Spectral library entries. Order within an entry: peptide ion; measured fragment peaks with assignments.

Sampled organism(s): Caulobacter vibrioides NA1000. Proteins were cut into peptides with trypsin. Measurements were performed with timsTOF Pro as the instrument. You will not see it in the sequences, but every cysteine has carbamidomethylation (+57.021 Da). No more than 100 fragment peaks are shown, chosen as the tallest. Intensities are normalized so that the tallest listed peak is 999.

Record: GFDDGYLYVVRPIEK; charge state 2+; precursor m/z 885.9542
pic 319.184 / 11,
pic 334.175 / 17 internal GYL,
pic 340.183 / 14 internal PIE,
pic 425.242 / 11,
pic 435.150 / 12 b4,
pic 451.143 / 11 internal DDGY,
pic 464.172 / 11,
pic 465.180 / 17,
pic 486.293 / 51 y4,
pic 492.166 / 37 b5,
pic 508.166 / 10,
pic 535.172 / 10,
pic 553.195 / 34,
pic 558.841 / 14 y9^2+,
pic 564.227 / 11,
pic 587.245 / 12,
pic 603.240 / 15,
pic 610.219 / 17,
pic 621.247 / 17,
pic 625.372 / 16 y5-NH3,
pic 627.239 / 50 a6,
pic 637.227 / 15 b6-H2O,
pic 640.363 / 19 y10^2+,
pic 642.390 / 87 y5,
pic 655.234 / 65 b6,
pic 668.888 / 26 y11^2+,
pic 677.297 / 22,
pic 714.333 / 10,
pic 726.888 / 12,
pic 740.327 / 57 a7,
pic 741.460 / 116 y6,
pic 742.443 / 13,
pic 750.302 / 24 b7-H2O,
pic 768.320 / 25 b7,
pic 768.331 / 23,
pic 840.527 / 99 y7,
pic 877.940 / 10,
pic 931.395 / 30 b8,
pic 970.567 / 22,
pic 1003.597 / 162 y8,
pic 1030.456 / 23 b9,
pic 1116.678 / 108 y9,
pic 1118.680 / 23,
pic 1118.713 / 16,
pic 1129.510 / 12 b10,
pic 1257.655 / 11,
pic 1285.632 / 24 b11,
pic 1336.770 / 62 y11,
pic 1451.817 / 24 y12,
pic 1566.814 / 89 y13,
pic 1768.837 / 40,
pic 1770.906 / 999 p
Confidence in the match: 99%

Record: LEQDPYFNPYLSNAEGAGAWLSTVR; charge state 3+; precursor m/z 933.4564
pic 244.094 / 174,
pic 269.163 / 140,
pic 346.214 / 185,
pic 372.709 / 156 y6-NH3^2+,
pic 374.211 / 101,
pic 376.236 / 135,
pic 377.213 / 135,
pic 398.193 / 96,
pic 425.206 / 96,
pic 431.246 / 96,
pic 443.190 / 96,
pic 443.236 / 127,
pic 444.213 / 107,
pic 452.179 / 125,
pic 461.263 / 373,
pic 463.258 / 164,
pic 475.253 / 125,
pic 486.218 / 999 b4,
pic 502.264 / 94,
pic 515.233 / 123,
pic 519.271 / 142,
pic 522.236 / 187 internal PYFN,
pic 523.233 / 123,
pic 528.211 / 211,
pic 528.305 / 105,
pic 529.275 / 100,
pic 531.320 / 96,
pic 553.306 / 103,
pic 573.801 / 107 y11^2+,
pic 574.814 / 103,
pic 575.348 / 626 y5,
pic 590.275 / 105,
pic 594.294 / 121,
pic 609.821 / 109,
pic 634.783 / 146,
pic 648.316 / 113,
pic 648.828 / 115,
pic 679.335 / 100,
pic 682.814 / 119,
pic 691.332 / 140,
pic 730.024 / 191,
pic 736.701 / 135,
pic 746.344 / 252 b6,
pic 747.299 / 131,
pic 758.894 / 121,
pic 761.421 / 743 y6,
pic 762.440 / 150,
pic 766.394 / 139 y15^2+,
pic 777.358 / 109,
pic 782.860 / 109,
pic 805.346 / 109,
pic 807.397 / 156,
pic 808.392 / 164,
pic 826.889 / 105,
pic 832.393 / 300,
pic 832.458 / 101 y7,
pic 836.379 / 129,
pic 841.916 / 115,
pic 845.467 / 111,
pic 851.422 / 142,
pic 865.373 / 100,
pic 875.394 / 103 b7-H2O,
pic 875.900 / 187,
pic 889.411 / 158,
pic 889.482 / 773 y8,
pic 893.409 / 211 b7,
pic 910.930 / 105,
pic 912.398 / 100,
pic 918.728 / 180,
pic 919.909 / 135,
pic 924.155 / 109,
pic 926.694 / 105,
pic 926.964 / 144,
pic 935.459 / 133,
pic 939.440 / 100,
pic 946.427 / 154,
pic 950.036 / 107,
pic 960.515 / 158,
pic 960.536 / 152 y9,
pic 961.497 / 103,
pic 973.986 / 96,
pic 1007.449 / 564 b8,
pic 1017.519 / 131,
pic 1017.561 / 466 y10,
pic 1018.531 / 244,
pic 1019.562 / 135,
pic 1031.487 / 131,
pic 1039.518 / 160,
pic 1060.186 / 183,
pic 1088.477 / 187,
pic 1089.880 / 103,
pic 1103.546 / 119,
pic 1122.507 / 127,
pic 1126.905 / 100,
pic 1146.594 / 519 y11,
pic 1157.566 / 119,
pic 1169.547 / 100,
pic 1240.581 / 140,
pic 1295.605 / 105,
pic 1791.904 / 804 y17
Confidence in the match: 99%

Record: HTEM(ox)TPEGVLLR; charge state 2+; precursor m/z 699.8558
pic 239.116 / 13 b2,
pic 368.157 / 13 b3,
pic 401.283 / 11 y3,
pic 548.320 / 13,
pic 557.378 / 11 y5,
pic 601.794 / 31,
pic 616.242 / 22 b5,
pic 622.830 / 10,
pic 658.850 / 23,
pic 659.361 / 26,
pic 669.839 / 10,
pic 690.856 / 82 p-H2O^2+,
pic 692.346 / 13,
pic 783.468 / 79 y7,
pic 884.520 / 25 y8,
pic 967.559 / 14 y9-CH4SO,
pic 1031.559 / 31 y9,
pic 1096.603 / 21 y10-CH4SO,
pic 1160.589 / 31 y10,
pic 1197.637 / 11,
pic 1262.637 / 12,
pic 1334.705 / 134,
pic 1380.698 / 149,
pic 1398.702 / 999 p
Confidence in the match: 99%

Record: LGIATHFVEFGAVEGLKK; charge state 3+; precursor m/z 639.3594
pic 286.139 / 62 internal VEG,
pic 289.188 / 64,
pic 292.141 / 46,
pic 300.155 / 58 internal AVE,
pic 309.150 / 50,
pic 376.219 / 120,
pic 438.273 / 50 b5-H2O,
pic 472.187 / 43,
pic 473.147 / 56,
pic 474.192 / 45,
pic 475.148 / 676,
pic 486.683 / 94,
pic 492.210 / 58,
pic 495.207 / 69,
pic 501.712 / 67,
pic 502.201 / 64,
pic 503.143 / 321,
pic 507.695 / 52,
pic 508.196 / 128,
pic 510.714 / 54,
pic 514.703 / 56,
pic 532.203 / 55,
pic 544.307 / 245,
pic 553.727 / 62,
pic 556.285 / 151,
pic 557.717 / 66,
pic 567.260 / 40,
pic 570.297 / 65,
pic 573.248 / 40,
pic 574.354 / 171 y5,
pic 575.331 / 62 b6-H2O,
pic 606.767 / 54,
pic 607.262 / 98,
pic 609.758 / 116,
pic 615.768 / 278,
pic 620.230 / 62,
pic 624.270 / 64,
pic 624.773 / 282,
pic 625.272 / 304,
pic 627.322 / 99,
pic 629.797 / 42,
pic 630.772 / 534,
pic 631.343 / 49,
pic 634.347 / 51,
pic 673.426 / 278 y6,
pic 685.263 / 54,
pic 685.320 / 55,
pic 707.253 / 45,
pic 712.421 / 49,
pic 726.389 / 39,
pic 731.046 / 186,
pic 740.404 / 52 b7,
pic 744.455 / 163 y7,
pic 751.379 / 45,
pic 769.348 / 40,
pic 778.405 / 254,
pic 782.431 / 42,
pic 801.483 / 447 y8,
pic 807.929 / 43 y15-H2O^2+,
pic 811.485 / 70 a8,
pic 839.477 / 59 b8,
pic 845.322 / 58,
pic 856.443 / 51,
pic 869.419 / 86,
pic 940.526 / 56 a9,
pic 948.548 / 192 y9,
pic 961.386 / 98,
pic 962.360 / 55,
pic 968.518 / 169 b9,
pic 971.385 / 50,
pic 983.409 / 82,
pic 985.384 / 58,
pic 1003.529 / 91,
pic 1032.415 / 114,
pic 1034.411 / 113,
pic 1044.392 / 100,
pic 1050.435 / 163,
pic 1077.585 / 77 y10,
pic 1083.420 / 53,
pic 1103.447 / 77,
pic 1115.419 / 92,
pic 1132.424 / 85,
pic 1201.509 / 92,
pic 1223.510 / 95,
pic 1231.527 / 309,
pic 1242.522 / 324,
pic 1250.535 / 361,
pic 1260.538 / 900,
pic 1260.605 / 64,
pic 1276.600 / 74,
pic 1279.541 / 999,
pic 1460.797 / 174 y13,
pic 1561.819 / 197 y14,
pic 1614.856 / 118 y15-H2O,
pic 1632.877 / 323 y15,
pic 1745.953 / 247 y16,
pic 1784.969 / 86 y17-H2O,
pic 1802.977 / 568 y17,
pic 1899.052 / 113,
pic 1916.058 / 241 p
Confidence in the match: 99%